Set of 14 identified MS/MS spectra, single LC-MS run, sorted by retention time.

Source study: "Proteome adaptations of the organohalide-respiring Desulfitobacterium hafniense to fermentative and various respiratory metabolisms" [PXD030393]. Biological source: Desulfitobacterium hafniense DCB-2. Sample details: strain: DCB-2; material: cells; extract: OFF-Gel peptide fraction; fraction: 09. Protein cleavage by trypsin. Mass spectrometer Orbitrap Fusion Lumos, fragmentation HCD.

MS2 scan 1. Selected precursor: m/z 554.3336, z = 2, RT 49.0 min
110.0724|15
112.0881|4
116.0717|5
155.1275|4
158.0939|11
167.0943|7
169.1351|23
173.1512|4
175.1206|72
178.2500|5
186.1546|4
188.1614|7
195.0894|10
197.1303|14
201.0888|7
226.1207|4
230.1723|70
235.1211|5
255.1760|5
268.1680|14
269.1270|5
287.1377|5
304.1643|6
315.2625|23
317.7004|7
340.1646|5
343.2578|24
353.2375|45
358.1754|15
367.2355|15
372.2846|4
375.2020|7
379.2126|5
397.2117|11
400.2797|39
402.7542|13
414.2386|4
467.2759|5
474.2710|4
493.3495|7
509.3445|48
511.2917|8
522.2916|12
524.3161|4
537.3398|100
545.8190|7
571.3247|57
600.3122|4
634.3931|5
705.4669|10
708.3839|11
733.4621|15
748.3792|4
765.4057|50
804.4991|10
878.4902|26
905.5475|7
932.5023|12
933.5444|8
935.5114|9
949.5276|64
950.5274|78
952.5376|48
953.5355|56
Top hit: [TMT6plex]-LGHPVAER
Estimated probability: 0.99
Peak annotations: immonium H at 110.0724, immonium R-NH3 at 112.0881, y_1-NH3 at 158.0939, internal GH-CO at 167.0943, internal PV-CO at 169.1351, y_1 at 175.1206, internal GH at 195.0894, internal PV at 197.1303, internal AE at 201.0888, tag ion at 230.1723, internal HP at 235.1211, internal PVA at 268.1680, y_2-NH3 at 287.1377, y_2 at 304.1643, a_1 at 315.2625, b_4^2 at 317.7004, b_1 at 343.2578, y_3-NH3 at 358.1754, b_5^2 at 367.2355, a_2 at 372.2846, y_3 at 375.2020, internal PVAE at 397.2117, b_2 at 400.2797, b_6^2 at 402.7542, b_7^2 at 467.2759, y_4 at 474.2710, a_3 at 509.3445, b_3 at 537.3398, precursor-NH3^2 at 545.8190, y_5 at 571.3247, b_4 at 634.3931, a_5 at 705.4669, y_6 at 708.3839, b_5 at 733.4621, y_7-NH3 at 748.3792, y_7 at 765.4057, b_6 at 804.4991, a_7 at 905.5475, b_7 at 933.5444

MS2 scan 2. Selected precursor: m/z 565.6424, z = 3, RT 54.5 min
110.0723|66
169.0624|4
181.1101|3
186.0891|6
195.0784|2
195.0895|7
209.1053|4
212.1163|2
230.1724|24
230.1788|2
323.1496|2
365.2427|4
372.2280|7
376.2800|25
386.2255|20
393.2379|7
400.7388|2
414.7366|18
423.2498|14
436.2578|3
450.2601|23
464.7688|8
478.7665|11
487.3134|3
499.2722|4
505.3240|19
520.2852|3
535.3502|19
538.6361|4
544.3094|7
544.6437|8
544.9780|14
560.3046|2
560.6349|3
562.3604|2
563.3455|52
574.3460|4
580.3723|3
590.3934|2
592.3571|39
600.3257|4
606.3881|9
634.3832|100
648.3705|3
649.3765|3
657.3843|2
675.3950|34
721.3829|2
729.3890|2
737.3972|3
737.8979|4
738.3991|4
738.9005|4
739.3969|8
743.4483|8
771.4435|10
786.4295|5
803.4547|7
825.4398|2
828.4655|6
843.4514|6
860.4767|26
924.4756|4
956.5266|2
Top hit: [TMT6plex]-YGIAHGQM[Oxidation]SEK[TMT6plex]
Estimated probability: 0.99
Peak annotations: immonium H at 110.0723, internal AH-CO at 181.1101, internal GQ at 186.0891, internal HG at 195.0895, internal AH at 209.1053, tag ion at 230.1724, internal HGQ at 323.1496, a_1 at 365.2427, y_1 at 376.2800, b_5^2 at 386.2255, b_1 at 393.2379, b_6^2 at 414.7366, b_2 at 450.2601, b_7^2 at 478.7665, y_2-H2O at 487.3134, y_2 at 505.3240, a_3 at 535.3502, precursor-CH4SO^3 at 544.3094, precursor-CH4SO^3 iso1 at 544.6437, precursor-CH4SO^3 iso2 at 544.9780, b_3 at 563.3455, y_3-H2O at 574.3460, y_3 at 592.3571, a_4 at 606.3881, b_4 at 634.3832, y_4-CH4SO at 675.3950, y_4-H2O at 721.3829, y_4 at 739.3969, a_5 at 743.4483, b_5 at 771.4435, y_5-CH4SO at 803.4547, b_6 at 828.4655, y_6-CH4SO at 860.4767, y_6 at 924.4756, b_7 at 956.5266

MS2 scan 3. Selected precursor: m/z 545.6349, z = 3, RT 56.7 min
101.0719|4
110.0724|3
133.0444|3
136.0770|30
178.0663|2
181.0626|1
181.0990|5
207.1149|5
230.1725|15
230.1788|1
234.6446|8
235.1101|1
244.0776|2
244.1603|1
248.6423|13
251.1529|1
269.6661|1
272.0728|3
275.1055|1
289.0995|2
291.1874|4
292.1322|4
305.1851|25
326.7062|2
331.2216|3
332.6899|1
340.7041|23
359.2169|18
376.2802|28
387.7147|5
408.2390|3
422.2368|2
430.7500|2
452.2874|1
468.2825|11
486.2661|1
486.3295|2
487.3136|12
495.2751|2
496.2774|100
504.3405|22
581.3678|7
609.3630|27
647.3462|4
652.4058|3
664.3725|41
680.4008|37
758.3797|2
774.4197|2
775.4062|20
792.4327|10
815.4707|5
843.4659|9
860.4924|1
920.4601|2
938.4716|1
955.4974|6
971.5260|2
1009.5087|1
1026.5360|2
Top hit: [TMT6plex]-EHLAYQC[Carbamidomethyl]QK[TMT6plex]
Estimated probability: 0.99
Peak annotations: immonium Q at 101.0719, immonium H at 110.0724, immonium C(cam) at 133.0444, immonium Y at 136.0770, internal AY-CO at 207.1149, tag ion at 230.1725, internal AY at 235.1101, y_2-NH3^2 at 244.1603, b_2^2 at 248.6423, internal HL at 251.1529, internal QC[Carbamidomethyl] at 289.0995, internal YQ at 292.1322, b_3^2 at 305.1851, a_1 at 331.2216, y_3^2 at 332.6899, b_4^2 at 340.7041, b_1 at 359.2169, y_1 at 376.2802, b_5^2 at 422.2368, a_2 at 468.2825, b_6^2 at 486.2661, y_2-H2O at 486.3295, y_2-NH3 at 487.3136, b_2 at 496.2774, y_2 at 504.3405, a_3 at 581.3678, b_3 at 609.3630, y_3-NH3 at 647.3462, a_4 at 652.4058, y_3 at 664.3725, b_4 at 680.4008, y_4-H2O at 774.4197, y_4-NH3 at 775.4062, y_4 at 792.4327, a_5 at 815.4707, b_5 at 843.4659, y_5-NH3 at 938.4716, y_5 at 955.4974, b_6 at 971.5260, y_6-NH3 at 1009.5087, y_6 at 1026.5360

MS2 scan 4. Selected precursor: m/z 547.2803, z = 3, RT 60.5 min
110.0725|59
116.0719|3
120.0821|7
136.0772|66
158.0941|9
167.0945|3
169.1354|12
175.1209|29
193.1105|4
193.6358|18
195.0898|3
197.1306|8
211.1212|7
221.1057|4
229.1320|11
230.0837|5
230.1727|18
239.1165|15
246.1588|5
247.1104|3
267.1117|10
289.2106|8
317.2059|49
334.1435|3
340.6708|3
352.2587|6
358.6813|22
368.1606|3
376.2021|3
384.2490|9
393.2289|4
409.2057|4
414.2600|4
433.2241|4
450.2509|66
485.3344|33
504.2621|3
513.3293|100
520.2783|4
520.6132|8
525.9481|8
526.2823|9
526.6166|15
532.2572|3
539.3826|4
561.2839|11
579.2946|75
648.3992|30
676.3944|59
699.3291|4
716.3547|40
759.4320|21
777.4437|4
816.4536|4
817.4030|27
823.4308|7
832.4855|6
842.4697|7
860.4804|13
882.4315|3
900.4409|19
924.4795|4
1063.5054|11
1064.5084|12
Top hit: [TMT6plex]-SPVYM[Oxidation]THEGFAR
Estimated probability: 0.99
Peak annotations: immonium H at 110.0725, immonium F at 120.0821, immonium Y at 136.0772, y_1-NH3 at 158.0941, internal PV-CO at 169.1354, y_1 at 175.1209, internal PV at 197.1306, internal TH-CO at 211.1212, internal TH-H2O at 221.1057, y_2-NH3 at 229.1320, tag ion at 230.1727, internal TH at 239.1165, y_2 at 246.1588, internal HE at 267.1117, a_1 at 289.2106, b_1 at 317.2059, internal EGF at 334.1435, y_6^2 at 358.6813, internal THE at 368.1606, y_3-NH3 at 376.2021, y_3 at 393.2289, y_7^2 at 409.2057, b_2 at 414.2600, y_4-NH3 at 433.2241, y_4 at 450.2509, a_3 at 485.3344, b_3 at 513.3293, precursor-CH4SO^3 at 525.9481, precursor-CH4SO^3 iso1 at 526.2823, precursor-CH4SO^3 iso2 at 526.6166, y_5-H2O at 561.2839, y_5 at 579.2946, a_4 at 648.3992, b_4 at 676.3944, y_6-NH3 at 699.3291, y_6 at 716.3547, b_5-CH4SO at 759.4320, y_7 at 817.4030, b_5 at 823.4308, b_6-CH4SO at 860.4804, y_8-CH4SO at 900.4409, b_6 at 924.4795, y_9-CH4SO at 1063.5054, y_9-CH4SO iso1 at 1064.5084

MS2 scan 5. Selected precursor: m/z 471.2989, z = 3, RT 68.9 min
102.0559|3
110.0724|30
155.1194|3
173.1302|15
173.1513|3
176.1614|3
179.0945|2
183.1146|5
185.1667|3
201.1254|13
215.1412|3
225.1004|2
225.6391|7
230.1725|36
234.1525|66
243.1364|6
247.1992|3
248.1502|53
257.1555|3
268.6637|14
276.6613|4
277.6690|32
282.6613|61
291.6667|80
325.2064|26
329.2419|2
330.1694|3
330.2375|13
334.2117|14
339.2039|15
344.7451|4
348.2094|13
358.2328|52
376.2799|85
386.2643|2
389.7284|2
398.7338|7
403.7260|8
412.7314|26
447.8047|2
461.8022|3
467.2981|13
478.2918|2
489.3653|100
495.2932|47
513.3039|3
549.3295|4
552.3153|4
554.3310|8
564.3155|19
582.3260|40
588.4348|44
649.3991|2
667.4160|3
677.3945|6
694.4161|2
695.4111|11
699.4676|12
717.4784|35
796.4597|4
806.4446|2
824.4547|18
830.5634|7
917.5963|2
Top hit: [TMT6plex]-QHSLEVLK[TMT6plex]
Estimated probability: 0.99
Peak annotations: immonium E at 102.0559, immonium H at 110.0724, internal SL-CO at 173.1302, internal SL-H2O at 183.1146, internal SL at 201.1254, internal LE-CO at 215.1412, internal HS at 225.1004, tag ion at 230.1725, internal LE at 243.1364, b_2^2 at 248.1502, b_3-H2O^2 at 282.6613, b_3^2 at 291.6667, internal SLE at 330.1694, a_1 at 330.2375, b_4-H2O^2 at 339.2039, b_4^2 at 348.2094, b_1 at 358.2328, y_1 at 376.2799, b_5-H2O^2 at 403.7260, b_5^2 at 412.7314, a_2 at 467.2981, y_2 at 489.3653, b_2 at 495.2932, a_3 at 554.3310, b_3-H2O at 564.3155, b_3 at 582.3260, y_3 at 588.4348, a_4 at 667.4160, b_4-H2O at 677.3945, b_4 at 695.4111, y_4-H2O at 699.4676, y_4 at 717.4784, a_5 at 796.4597, b_5-H2O at 806.4446, b_5 at 824.4547, y_5 at 830.5634, y_6 at 917.5963

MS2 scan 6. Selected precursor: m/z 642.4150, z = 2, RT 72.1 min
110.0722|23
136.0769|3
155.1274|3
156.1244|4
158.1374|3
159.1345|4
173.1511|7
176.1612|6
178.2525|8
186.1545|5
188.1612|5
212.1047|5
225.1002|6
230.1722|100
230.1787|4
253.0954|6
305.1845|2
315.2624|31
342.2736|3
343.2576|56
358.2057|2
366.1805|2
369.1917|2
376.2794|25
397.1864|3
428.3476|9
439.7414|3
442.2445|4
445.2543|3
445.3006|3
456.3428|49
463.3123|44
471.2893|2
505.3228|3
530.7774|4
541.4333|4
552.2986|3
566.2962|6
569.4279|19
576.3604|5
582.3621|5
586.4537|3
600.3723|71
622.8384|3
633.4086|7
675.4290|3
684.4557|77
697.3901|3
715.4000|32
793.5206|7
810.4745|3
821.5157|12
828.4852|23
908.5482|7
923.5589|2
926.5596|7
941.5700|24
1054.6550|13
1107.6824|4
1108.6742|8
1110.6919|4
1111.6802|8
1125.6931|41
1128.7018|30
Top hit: [TMT6plex]-LLIDHSK[TMT6plex]
Estimated probability: 0.99
Peak annotations: immonium H at 110.0722, internal HS at 225.1002, tag ion at 230.1722, internal DH at 253.0954, a_1 at 315.2624, b_1 at 343.2576, y_4^2 at 358.2057, internal IDH at 366.1805, y_1 at 376.2794, a_2 at 428.3476, y_2-H2O at 445.3006, b_2 at 456.3428, y_2 at 463.3123, y_6^2 at 471.2893, a_3 at 541.4333, b_3 at 569.4279, y_3-H2O at 582.3621, y_3 at 600.3723, precursor-H2O^2 at 633.4086, b_4 at 684.4557, y_4-H2O at 697.3901, y_4 at 715.4000, a_5 at 793.5206, y_5-H2O at 810.4745, b_5 at 821.5157, y_5 at 828.4852, b_6 at 908.5482, y_6-H2O at 923.5589, y_6 at 941.5700

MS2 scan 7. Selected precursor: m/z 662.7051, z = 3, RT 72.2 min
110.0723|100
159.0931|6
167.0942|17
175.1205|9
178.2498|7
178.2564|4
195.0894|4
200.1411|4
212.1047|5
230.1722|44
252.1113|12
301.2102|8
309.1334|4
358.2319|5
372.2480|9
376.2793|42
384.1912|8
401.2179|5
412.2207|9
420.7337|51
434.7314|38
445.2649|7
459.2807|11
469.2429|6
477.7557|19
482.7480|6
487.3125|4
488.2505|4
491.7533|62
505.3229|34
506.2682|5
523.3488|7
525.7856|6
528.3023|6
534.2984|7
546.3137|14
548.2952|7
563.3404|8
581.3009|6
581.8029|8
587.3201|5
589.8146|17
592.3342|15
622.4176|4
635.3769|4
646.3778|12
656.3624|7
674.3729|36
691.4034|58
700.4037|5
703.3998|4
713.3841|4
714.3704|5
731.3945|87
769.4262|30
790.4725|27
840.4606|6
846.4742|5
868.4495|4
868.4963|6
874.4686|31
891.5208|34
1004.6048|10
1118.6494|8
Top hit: [TMT6plex]-AASSQGHNITVWEK[TMT6plex]
Estimated probability: 0.99
Peak annotations: immonium H at 110.0723, immonium W at 159.0931, internal GH-CO at 167.0942, internal GH at 195.0894, tag ion at 230.1722, internal HN at 252.1113, b_1 at 301.2102, internal GHN at 309.1334, b_2 at 372.2480, y_1 at 376.2793, b_7^2 at 434.7314, b_3 at 459.2807, b_8-H2O^2 at 482.7480, y_2-H2O at 487.3125, b_8^2 at 491.7533, y_2 at 505.3229, b_4-H2O at 528.3023, b_4 at 546.3137, b_9^2 at 548.2952, b_10-H2O^2 at 589.8146, a_5 at 646.3778, b_5-H2O at 656.3624, b_5 at 674.3729, y_3 at 691.4034, a_6 at 703.3998, b_6-H2O at 713.3841, b_6-NH3 at 714.3704, b_6 at 731.3945, y_4 at 790.4725, a_7 at 840.4606, b_7 at 868.4495, y_5 at 891.5208, y_6 at 1004.6048, y_7 at 1118.6494

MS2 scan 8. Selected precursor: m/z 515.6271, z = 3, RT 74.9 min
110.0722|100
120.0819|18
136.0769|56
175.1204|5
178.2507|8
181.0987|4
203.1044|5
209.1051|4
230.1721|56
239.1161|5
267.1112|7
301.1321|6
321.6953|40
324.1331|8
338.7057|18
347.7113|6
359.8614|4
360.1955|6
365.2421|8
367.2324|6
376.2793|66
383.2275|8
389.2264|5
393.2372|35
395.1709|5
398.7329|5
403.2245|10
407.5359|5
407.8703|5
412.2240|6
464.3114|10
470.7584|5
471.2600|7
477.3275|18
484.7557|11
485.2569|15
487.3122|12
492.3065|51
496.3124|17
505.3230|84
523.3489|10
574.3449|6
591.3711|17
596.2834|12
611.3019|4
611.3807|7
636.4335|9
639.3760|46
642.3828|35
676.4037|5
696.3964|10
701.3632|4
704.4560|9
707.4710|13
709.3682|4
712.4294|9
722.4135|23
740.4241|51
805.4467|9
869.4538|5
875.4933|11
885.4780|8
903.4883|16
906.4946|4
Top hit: [TMT6plex]-YVFTYHEK[TMT6plex]
Estimated probability: 0.99
Peak annotations: immonium H at 110.0722, immonium F at 120.0819, immonium Y at 136.0769, tag ion at 230.1721, internal HE-CO at 239.1161, internal HE at 267.1112, internal YH at 301.1321, y_3^2 at 321.6953, a_1 at 365.2421, y_1 at 376.2793, b_1 at 393.2372, y_4^2 at 403.2245, a_2 at 464.3114, y_2-H2O at 487.3122, b_2 at 492.3065, y_2 at 505.3230, a_3 at 611.3807, b_3 at 639.3760, y_3 at 642.3828, a_4 at 712.4294, b_4-H2O at 722.4135, b_4 at 740.4241, y_4 at 805.4467, a_5 at 875.4933, b_5-H2O at 885.4780, b_5 at 903.4883, y_5 at 906.4946

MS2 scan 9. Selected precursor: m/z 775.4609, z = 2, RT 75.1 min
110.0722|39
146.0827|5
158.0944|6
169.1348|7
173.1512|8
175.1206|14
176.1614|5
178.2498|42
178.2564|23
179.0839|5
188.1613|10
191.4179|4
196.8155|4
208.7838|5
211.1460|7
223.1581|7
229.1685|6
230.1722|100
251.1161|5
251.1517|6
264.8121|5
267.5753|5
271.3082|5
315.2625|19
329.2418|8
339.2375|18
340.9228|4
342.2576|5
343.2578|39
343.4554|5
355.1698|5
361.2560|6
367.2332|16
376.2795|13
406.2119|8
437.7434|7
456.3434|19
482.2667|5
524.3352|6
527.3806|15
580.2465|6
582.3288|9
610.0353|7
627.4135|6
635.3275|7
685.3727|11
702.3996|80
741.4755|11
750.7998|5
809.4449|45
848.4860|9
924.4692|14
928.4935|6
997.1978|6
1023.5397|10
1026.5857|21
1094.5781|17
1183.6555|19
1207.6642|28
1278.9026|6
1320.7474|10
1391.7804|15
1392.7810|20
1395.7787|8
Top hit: [TMT6plex]-LIAVDGGGNHIVR
Estimated probability: 0.99
Peak annotations: immonium H at 110.0722, y_1-NH3 at 158.0944, y_1 at 175.1206, tag ion at 230.1722, a_1 at 315.2625, b_1 at 343.2578, b_2 at 456.3434, y_4 at 524.3352, b_3 at 527.3806, b_10^2 at 582.3288, b_5 at 741.4755, y_8 at 809.4449, y_9 at 924.4692, y_10 at 1023.5397, b_9 at 1026.5857, y_11 at 1094.5781, y_12 at 1207.6642

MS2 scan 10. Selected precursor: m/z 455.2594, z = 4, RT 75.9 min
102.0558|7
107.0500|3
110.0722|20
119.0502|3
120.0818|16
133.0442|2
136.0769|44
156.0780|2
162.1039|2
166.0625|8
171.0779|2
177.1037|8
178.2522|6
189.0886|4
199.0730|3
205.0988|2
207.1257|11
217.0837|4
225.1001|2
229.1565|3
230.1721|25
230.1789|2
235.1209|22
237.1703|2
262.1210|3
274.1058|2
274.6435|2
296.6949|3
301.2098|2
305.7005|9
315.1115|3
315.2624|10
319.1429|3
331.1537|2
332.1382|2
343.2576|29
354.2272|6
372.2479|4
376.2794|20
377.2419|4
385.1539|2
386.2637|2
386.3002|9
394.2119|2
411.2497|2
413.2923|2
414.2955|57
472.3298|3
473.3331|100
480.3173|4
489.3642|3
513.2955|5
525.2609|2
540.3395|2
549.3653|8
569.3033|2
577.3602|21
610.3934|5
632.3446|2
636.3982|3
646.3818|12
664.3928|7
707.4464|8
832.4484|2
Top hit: [TMT6plex]-LAYSEGFNPHPK[TMT6plex]
Estimated probability: 0.99
Peak annotations: immonium E at 102.0558, immonium H at 110.0722, immonium F at 120.0818, immonium Y at 136.0769, internal GF-CO at 177.1037, internal SE-CO at 189.0886, internal SE-H2O at 199.0730, internal GF at 205.0988, internal PH-CO at 207.1257, internal SE at 217.0837, tag ion at 230.1721, internal PH at 235.1209, y_2^2 at 237.1703, internal FN at 262.1210, internal SEG at 274.1058, y_3^2 at 305.7005, a_1 at 315.2624, internal GFN at 319.1429, b_1 at 343.2576, y_4^2 at 354.2272, y_1 at 376.2794, a_2 at 386.3002, y_5^2 at 411.2497, b_2 at 414.2955, y_2 at 473.3331, y_7^2 at 513.2955, a_3 at 549.3653, y_8-NH3^2 at 569.3033, b_3 at 577.3602, y_3 at 610.3934, a_4 at 636.3982, b_4-H2O at 646.3818, b_4 at 664.3928, y_4 at 707.4464, b_6-H2O at 832.4484

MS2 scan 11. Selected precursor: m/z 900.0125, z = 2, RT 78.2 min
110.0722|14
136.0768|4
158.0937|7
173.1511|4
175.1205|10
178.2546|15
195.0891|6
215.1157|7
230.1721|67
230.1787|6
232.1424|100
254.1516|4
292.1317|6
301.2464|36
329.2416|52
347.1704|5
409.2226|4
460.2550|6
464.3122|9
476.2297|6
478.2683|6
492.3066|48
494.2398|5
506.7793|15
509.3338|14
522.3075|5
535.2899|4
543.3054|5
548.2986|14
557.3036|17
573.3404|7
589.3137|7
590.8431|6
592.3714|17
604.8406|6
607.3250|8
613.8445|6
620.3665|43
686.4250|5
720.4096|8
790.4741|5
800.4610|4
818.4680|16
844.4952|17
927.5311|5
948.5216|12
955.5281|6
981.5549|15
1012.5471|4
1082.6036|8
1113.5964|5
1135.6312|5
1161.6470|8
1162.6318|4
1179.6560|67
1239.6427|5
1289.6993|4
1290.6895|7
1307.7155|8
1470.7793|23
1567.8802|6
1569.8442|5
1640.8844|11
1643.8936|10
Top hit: [TMT6plex]-VYQPTHGTILLDGR
Estimated probability: 0.99
Peak annotations: immonium H at 110.0722, immonium Y at 136.0768, y_1-NH3 at 158.0937, y_1 at 175.1205, internal HG at 195.0891, y_2-NH3 at 215.1157, tag ion at 230.1721, y_2 at 232.1424, internal YQ at 292.1317, a_1 at 301.2464, b_1 at 329.2416, y_3 at 347.1704, internal HGTI at 409.2226, y_4 at 460.2550, a_2 at 464.3122, b_2 at 492.3066, internal PTHGT at 494.2398, b_7^2 at 506.7793, b_8-H2O^2 at 548.2986, b_8^2 at 557.3036, y_5 at 573.3404, a_3 at 592.3714, b_9-H2O^2 at 604.8406, internal PTHGTI at 607.3250, b_9^2 at 613.8445, b_3 at 620.3665, y_6 at 686.4250, a_5 at 790.4741, b_5-H2O at 800.4610, b_5 at 818.4680, y_8 at 844.4952, a_6 at 927.5311, b_6 at 955.5281, y_9 at 981.5549, b_7 at 1012.5471, y_10 at 1082.6036, b_8 at 1113.5964, y_11-H2O at 1161.6470, y_11-NH3 at 1162.6318, y_11 at 1179.6560, y_12-H2O at 1289.6993, y_12-NH3 at 1290.6895, y_12 at 1307.7155, y_13 at 1470.7793, b_12 at 1567.8802

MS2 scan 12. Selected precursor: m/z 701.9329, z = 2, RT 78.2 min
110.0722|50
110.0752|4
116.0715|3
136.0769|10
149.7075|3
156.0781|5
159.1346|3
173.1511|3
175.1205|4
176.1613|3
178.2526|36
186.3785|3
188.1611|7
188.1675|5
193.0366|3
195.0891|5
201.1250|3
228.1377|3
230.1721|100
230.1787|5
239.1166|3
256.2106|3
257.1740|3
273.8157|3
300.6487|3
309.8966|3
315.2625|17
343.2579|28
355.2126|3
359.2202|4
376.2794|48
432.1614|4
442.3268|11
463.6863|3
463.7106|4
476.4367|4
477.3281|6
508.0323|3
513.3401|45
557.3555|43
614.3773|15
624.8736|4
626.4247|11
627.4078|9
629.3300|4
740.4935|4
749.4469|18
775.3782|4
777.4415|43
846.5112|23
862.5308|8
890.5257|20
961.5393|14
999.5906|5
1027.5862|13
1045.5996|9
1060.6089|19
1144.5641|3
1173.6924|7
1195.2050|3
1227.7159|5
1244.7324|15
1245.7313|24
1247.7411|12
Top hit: [TMT6plex]-LVDGYIHK[TMT6plex]
Estimated probability: 0.99
Peak annotations: immonium H at 110.0722, immonium Y at 136.0769, tag ion at 230.1721, a_1 at 315.2625, b_1 at 343.2579, y_1 at 376.2794, b_2 at 442.3268, y_2 at 513.3401, b_3 at 557.3555, b_4 at 614.3773, y_3 at 626.4247, a_5 at 749.4469, b_5 at 777.4415, y_5 at 846.5112, a_6 at 862.5308, b_6 at 890.5257, y_6 at 961.5393, a_7 at 999.5906, b_7 at 1027.5862, y_7 at 1060.6089

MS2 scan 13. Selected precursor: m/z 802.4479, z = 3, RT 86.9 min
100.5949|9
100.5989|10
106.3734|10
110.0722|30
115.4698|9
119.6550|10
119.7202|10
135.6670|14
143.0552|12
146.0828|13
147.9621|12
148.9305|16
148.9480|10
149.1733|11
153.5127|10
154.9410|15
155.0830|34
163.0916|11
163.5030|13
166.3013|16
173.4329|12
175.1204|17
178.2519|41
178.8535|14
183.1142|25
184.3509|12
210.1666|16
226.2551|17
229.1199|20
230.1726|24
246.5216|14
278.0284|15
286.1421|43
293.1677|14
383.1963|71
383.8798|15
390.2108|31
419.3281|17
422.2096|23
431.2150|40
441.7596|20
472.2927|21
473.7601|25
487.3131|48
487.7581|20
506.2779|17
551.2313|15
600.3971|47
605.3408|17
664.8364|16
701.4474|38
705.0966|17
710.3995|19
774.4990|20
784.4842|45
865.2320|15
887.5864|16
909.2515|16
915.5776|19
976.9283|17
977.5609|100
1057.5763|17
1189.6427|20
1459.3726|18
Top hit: [TMT6plex]-TGVLTTLPGM[Oxidation]PDPAVTHPSIR
Estimated probability: 0.90
Peak annotations: immonium H at 110.0722, y_1 at 175.1204, tag ion at 230.1726, internal DPAV at 383.1963, y_4 at 472.2927, b_3 at 487.3131, internal PAVTH at 506.2779, b_4 at 600.3971, b_5 at 701.4474, y_6 at 710.3995, b_6-H2O at 784.4842, a_7 at 887.5864, b_7 at 915.5776, y_9 at 977.5609, y_11 at 1189.6427

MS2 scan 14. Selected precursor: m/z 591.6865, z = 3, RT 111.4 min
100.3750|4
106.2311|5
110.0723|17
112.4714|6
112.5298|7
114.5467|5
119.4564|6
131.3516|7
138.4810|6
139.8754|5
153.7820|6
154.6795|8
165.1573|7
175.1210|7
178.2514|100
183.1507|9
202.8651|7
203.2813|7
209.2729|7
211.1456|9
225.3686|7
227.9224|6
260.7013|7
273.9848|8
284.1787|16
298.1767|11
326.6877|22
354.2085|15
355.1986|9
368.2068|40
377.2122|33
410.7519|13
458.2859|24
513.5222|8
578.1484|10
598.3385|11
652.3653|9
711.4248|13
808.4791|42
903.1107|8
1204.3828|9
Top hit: [TMT6plex]-LDHGTLVPLYFLR
Estimated probability: 0.99
Peak annotations: immonium H at 110.0723, y_1 at 175.1210, internal PL-CO at 183.1507, internal PL at 211.1456, b_3^2 at 298.1767, b_4^2 at 326.6877, b_5-H2O^2 at 368.2068, b_5^2 at 377.2122, b_2 at 458.2859, y_4 at 598.3385, b_4 at 652.3653, y_5 at 711.4248, y_6 at 808.4791